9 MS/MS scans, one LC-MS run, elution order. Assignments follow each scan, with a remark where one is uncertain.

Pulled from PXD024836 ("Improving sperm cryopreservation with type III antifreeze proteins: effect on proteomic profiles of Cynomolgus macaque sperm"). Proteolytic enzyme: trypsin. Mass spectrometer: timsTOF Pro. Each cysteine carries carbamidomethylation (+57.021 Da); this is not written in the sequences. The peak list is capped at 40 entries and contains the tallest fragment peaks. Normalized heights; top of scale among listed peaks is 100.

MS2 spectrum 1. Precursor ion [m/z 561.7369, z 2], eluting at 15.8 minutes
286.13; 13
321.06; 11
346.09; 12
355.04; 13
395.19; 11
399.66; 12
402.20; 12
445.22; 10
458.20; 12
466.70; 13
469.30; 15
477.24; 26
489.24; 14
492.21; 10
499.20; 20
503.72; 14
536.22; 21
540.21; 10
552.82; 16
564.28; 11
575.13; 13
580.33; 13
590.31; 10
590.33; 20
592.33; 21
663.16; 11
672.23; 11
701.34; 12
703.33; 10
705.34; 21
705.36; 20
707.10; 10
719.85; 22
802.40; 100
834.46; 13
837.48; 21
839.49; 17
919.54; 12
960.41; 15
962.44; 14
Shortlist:
- CCPDICGIK (99%)
Modified residues: only the fixed ones
Precursor mass error: -6.7 ppm
Peak identities: 477.24 -> y(4), 590.33 -> y(5), 705.36 -> y(6), 802.40 -> y(7), 962.44 -> y(8), 321.06 -> b(2)

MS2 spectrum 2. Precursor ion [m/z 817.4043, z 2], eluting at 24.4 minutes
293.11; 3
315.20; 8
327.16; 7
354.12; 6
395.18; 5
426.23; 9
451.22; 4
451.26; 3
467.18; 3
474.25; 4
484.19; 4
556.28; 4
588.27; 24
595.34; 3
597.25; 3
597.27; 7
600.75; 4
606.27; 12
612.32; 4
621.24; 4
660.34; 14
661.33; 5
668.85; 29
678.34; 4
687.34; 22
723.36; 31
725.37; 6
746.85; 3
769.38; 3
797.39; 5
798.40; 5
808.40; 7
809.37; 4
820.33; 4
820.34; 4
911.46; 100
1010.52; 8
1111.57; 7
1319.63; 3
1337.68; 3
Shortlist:
- EPAPQTVPPCELPAK (90%)
Modified residues: only the fixed ones
Precursor mass error: -14.7 ppm
Peak identities: 315.20 -> y(3), 911.46 -> y(8), 1010.52 -> y(9), 1111.57 -> y(10), 668.85 -> y(12)²⁺, 723.36 -> b(7), 808.40 -> precursor-H2O²⁺, 327.16 -> internal PQT, 426.23 -> internal PQTV

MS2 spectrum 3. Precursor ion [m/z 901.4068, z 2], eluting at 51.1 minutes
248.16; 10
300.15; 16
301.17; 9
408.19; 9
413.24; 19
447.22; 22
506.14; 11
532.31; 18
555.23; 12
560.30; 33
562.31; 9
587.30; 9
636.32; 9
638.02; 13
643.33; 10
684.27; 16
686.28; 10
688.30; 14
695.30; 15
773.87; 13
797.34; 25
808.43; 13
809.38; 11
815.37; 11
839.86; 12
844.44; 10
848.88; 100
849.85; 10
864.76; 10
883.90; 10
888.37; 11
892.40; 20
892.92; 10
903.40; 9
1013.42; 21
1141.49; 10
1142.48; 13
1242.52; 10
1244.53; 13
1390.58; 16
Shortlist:
- ALDLFTQDTLEM[Oxidation]CTK (99%)
Modified residues: oxidation on M12
Precursor mass error: -15.7 ppm
Peak identities: 248.16 -> y(2), 408.19 -> y(3), 555.23 -> y(4), 684.27 -> y(5), 1013.42 -> y(8), 1141.49 -> y(9), 1242.52 -> y(10), 695.30 -> y(11)²⁺, 300.15 -> b(3), 413.24 -> b(4), 560.30 -> b(5), 643.33 -> b(6)-H2O, 532.31 -> a(5), 892.40 -> precursor-H2O²⁺, 892.92 -> precursor-NH3²⁺

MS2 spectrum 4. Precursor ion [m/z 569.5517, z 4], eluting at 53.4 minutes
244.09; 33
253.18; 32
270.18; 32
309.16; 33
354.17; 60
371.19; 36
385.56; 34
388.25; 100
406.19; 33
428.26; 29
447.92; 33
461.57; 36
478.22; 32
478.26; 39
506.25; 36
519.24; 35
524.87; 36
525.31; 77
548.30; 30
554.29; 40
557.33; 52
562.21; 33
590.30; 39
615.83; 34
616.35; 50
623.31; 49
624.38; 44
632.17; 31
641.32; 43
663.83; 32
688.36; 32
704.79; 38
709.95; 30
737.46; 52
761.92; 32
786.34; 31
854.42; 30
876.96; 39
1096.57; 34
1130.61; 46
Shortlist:
- QELGVNLYEVQQHLVHLQK (90%)
Modified residues: none
Precursor mass error: -15.1 ppm
Peak identities: 388.25 -> y(3), 525.31 -> y(4), 624.38 -> y(5), 737.46 -> y(6), 1130.61 -> y(9), 371.19 -> b(3), 641.32 -> b(6), 354.17 -> b(3)-NH3, 623.31 -> b(6)-H2O, 270.18 -> internal LGV, 406.19 -> internal LYE

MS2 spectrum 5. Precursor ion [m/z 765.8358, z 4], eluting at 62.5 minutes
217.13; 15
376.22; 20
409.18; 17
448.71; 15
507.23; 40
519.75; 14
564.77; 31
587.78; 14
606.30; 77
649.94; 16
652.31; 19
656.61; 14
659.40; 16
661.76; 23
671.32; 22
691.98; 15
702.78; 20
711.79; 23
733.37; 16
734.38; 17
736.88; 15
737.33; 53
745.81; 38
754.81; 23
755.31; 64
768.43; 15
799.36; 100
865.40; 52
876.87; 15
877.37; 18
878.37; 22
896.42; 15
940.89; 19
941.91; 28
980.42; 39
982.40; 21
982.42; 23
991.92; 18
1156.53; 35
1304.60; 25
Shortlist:
- GHNDEDSLTHTDVSPFQTVDQMVSNMR (90%)
Modified residues: none
Precursor mass error: -6.8 ppm
Peak identities: 507.23 -> y(4), 606.30 -> y(5), 737.33 -> y(6), 865.40 -> y(7), 980.42 -> y(8), 661.76 -> b(12)²⁺, 754.81 -> b(14)²⁺, 876.87 -> b(16)²⁺, 940.89 -> b(17)²⁺, 702.78 -> b(13)-NH3²⁺, 745.81 -> b(14)-H2O²⁺, 982.42 -> b(18)-H2O²⁺

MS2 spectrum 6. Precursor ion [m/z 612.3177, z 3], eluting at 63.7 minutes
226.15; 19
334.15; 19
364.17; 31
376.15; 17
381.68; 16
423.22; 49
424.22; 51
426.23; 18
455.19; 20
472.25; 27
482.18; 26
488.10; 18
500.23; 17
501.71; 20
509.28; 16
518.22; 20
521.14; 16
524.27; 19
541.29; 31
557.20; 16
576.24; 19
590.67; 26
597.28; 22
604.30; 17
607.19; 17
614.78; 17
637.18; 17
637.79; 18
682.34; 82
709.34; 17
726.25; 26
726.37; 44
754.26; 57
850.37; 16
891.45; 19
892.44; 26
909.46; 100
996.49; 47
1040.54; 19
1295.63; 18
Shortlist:
- IAELNANLSNLTSAFEK (90%)
Modified residues: none
Precursor mass error: -8.7 ppm
Peak identities: 423.22 -> y(3), 682.34 -> y(6), 909.46 -> y(8), 996.49 -> y(9), 541.29 -> b(5), 726.37 -> b(7), 1040.54 -> b(10), 891.45 -> y(8)-H2O, 892.44 -> y(8)-NH3, 524.27 -> b(5)-NH3, 709.34 -> b(7)-NH3

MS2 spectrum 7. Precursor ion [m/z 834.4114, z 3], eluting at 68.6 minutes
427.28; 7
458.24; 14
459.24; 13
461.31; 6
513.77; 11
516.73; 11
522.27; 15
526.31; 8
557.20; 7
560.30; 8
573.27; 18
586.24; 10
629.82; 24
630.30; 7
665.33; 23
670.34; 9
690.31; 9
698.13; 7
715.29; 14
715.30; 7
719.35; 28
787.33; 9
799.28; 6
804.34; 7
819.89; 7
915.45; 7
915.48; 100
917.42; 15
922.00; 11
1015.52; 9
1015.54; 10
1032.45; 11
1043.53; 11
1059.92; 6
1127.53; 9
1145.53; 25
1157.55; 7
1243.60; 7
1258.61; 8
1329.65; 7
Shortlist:
- EVNENFAIDLIAEQPVSEVQTR (90%)
Modified residues: none
Precursor mass error: -12.9 ppm
Peak identities: 719.35 -> y(6), 915.48 -> y(8), 458.24 -> y(8)²⁺, 1043.53 -> y(9), 522.27 -> y(9)²⁺, 1243.60 -> y(11), 1015.52 -> y(18)²⁺, 586.24 -> b(5), 804.34 -> b(7), 917.42 -> b(8), 1032.45 -> b(9), 1145.53 -> b(10), 1258.61 -> b(11), 1329.65 -> b(12), 513.77 -> y(9)-NH3²⁺, 670.34 -> y(12)-NH3²⁺, 715.30 -> b(6)-H2O, 1127.53 -> b(10)-H2O

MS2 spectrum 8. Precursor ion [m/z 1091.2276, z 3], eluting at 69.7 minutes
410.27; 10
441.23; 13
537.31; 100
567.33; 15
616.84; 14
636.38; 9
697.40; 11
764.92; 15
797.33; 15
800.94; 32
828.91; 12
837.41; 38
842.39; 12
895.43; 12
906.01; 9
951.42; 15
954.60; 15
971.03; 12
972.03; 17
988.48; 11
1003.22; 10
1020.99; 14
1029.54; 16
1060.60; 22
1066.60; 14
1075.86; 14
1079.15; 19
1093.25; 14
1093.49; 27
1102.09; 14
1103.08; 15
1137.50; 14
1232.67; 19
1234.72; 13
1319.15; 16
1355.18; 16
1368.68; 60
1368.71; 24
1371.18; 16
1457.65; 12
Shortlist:
- KPAAGLSAAPVPTAPAAGAPLMDFGNDFVPPAPR (60%)
Peak identities: 537.31 -> y(5), 636.38 -> y(6), 1060.60 -> b(12), 1232.67 -> b(14), 616.84 -> b(14)²⁺, 764.92 -> b(18)²⁺, 971.03 -> b(22)²⁺, 1102.09 -> b(24)²⁺, 441.23 -> y(8)-NH3²⁺

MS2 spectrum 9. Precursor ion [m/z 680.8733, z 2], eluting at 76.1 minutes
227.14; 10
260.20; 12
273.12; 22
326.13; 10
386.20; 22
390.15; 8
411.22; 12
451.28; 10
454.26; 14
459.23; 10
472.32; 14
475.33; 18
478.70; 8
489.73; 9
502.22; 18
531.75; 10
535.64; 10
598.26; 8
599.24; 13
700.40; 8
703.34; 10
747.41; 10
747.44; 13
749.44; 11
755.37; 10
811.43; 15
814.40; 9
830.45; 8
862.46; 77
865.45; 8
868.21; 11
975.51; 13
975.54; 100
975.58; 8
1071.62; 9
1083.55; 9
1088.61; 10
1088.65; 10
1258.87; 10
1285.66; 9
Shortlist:
- SANILDCLLTLK (90%)
Modified residues: only the fixed ones
Precursor mass error: -8.2 ppm
Peak identities: 260.20 -> y(2), 747.44 -> y(6), 862.46 -> y(7), 975.54 -> y(8), 1088.65 -> y(9), 273.12 -> b(3), 386.20 -> b(4), 1071.62 -> y(9)-NH3, 1083.55 -> b(10)-H2O